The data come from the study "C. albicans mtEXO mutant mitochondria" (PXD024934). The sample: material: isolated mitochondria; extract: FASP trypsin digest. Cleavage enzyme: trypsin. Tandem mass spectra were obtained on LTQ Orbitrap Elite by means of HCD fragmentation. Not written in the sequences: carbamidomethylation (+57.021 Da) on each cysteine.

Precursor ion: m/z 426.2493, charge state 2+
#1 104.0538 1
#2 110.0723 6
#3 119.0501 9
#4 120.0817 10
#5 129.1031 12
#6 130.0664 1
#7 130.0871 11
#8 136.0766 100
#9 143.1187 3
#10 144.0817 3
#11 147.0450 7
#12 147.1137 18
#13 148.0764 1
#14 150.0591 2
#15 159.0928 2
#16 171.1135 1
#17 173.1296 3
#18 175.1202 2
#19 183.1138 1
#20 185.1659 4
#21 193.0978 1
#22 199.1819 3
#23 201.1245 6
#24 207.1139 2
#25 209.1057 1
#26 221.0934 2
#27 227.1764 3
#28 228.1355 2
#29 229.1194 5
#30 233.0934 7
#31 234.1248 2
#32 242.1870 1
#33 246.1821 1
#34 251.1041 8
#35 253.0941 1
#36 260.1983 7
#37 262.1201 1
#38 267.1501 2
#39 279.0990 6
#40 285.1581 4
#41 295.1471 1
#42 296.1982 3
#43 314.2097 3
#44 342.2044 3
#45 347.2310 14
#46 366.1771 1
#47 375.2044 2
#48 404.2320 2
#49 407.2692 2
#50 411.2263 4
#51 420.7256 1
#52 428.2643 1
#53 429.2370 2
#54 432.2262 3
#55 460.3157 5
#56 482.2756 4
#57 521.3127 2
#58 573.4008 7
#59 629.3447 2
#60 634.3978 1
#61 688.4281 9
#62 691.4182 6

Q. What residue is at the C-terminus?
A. Lysine [K].

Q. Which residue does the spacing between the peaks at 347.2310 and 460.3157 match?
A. The interval measures 113.0847 and matches leucine or isoleucine (L/I), residue mass 113.0841.

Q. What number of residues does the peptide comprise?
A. It contains 7 residues.

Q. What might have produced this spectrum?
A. YDLISLK
Certainty: 0.99

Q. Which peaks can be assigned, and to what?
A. {"y1-H2O+": 129.1031, "y1-NH3+": 130.0871, "imm Y": 136.0766, "y1+": 147.1137, "internal IS-CO": 173.1296, "internal IS-H2O": 183.1138, "internal LI-CO": 199.1819, "internal IS": 201.1245, "internal LI": 227.1764, "internal DL": 229.1194, "y2-H2O+": 242.1870, "a2+": 251.1041, "y2+": 260.1983, "b2+": 279.0990, "internal LIS-H2O": 296.1982, "internal LIS": 314.2097, "internal DLI": 342.2044, "y3+": 347.2310, "internal DLIS": 429.2370, "y4+": 460.3157, "y5+": 573.4008, "y6+": 688.4281}